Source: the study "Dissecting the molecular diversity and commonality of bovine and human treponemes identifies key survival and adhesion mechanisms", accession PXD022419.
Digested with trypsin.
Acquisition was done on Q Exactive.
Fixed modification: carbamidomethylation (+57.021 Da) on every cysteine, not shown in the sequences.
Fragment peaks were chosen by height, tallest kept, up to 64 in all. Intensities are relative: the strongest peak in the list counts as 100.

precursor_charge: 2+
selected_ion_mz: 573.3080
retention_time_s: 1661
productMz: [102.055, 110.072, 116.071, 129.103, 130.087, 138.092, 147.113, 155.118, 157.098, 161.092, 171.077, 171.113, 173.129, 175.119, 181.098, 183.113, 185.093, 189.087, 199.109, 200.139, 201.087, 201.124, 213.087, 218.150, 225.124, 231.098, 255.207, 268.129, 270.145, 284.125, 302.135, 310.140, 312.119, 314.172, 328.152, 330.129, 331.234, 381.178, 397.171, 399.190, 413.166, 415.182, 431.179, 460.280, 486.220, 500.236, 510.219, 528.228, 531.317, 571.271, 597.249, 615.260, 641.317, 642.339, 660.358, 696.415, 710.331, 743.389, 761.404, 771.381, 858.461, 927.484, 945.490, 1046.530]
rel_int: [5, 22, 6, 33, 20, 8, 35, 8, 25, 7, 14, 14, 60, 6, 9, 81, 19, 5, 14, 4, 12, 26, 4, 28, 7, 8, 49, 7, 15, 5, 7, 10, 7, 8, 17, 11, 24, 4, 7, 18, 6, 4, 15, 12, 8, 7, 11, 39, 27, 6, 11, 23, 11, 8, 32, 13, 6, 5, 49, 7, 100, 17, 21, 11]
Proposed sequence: VTSPTEAEIAK (almost certain, 99%)
Theoretical neutral mass: 1144.5976 Da
Error: +3.4 ppm
Precursor neutral mass: 1144.601 Da
Order taken from the database: none
Identified fragments: y8 (858.46), b2-H2O (183.11), a2 (173.13), y7 (761.40), int(PTEAE) (528.23), y1 (147.11), y1-H2O (129.10), y6 (660.36), y2 (218.15), y5 (531.32), b2 (201.12), int(SP-CO) (157.10), y3 (331.23), y9 (945.49), y1-NH3 (130.09), int(SP) (185.09), int(PTEA) (399.19), int(PTE) (328.15), y9-H2O (927.48), int(TEAE) (431.18), b3-H2O (270.15), int(TS-H2O) (171.08), int(PT-CO) (171.11), int(PT) (199.11), int(EA) (201.09), y4 (460.28), int(PTEAEI) (641.32), int(EAE) (330.13), y10 (1046.53), int(PTE-H2O) (310.14), int(PT-H2O) (181.10), int(TE) (231.10), y6-H2O (642.34), int(AEI) (314.17), int(TS-CO) (161.09), int(EAE-H2O) (312.12), int(TEA) (302.14), immonium E (102.06), int(TS) (189.09), int(TEA-H2O) (284.13), y7-H2O (743.39), int(SPTE) (415.18), int(TE-H2O) (213.09), y2-H2O (200.14)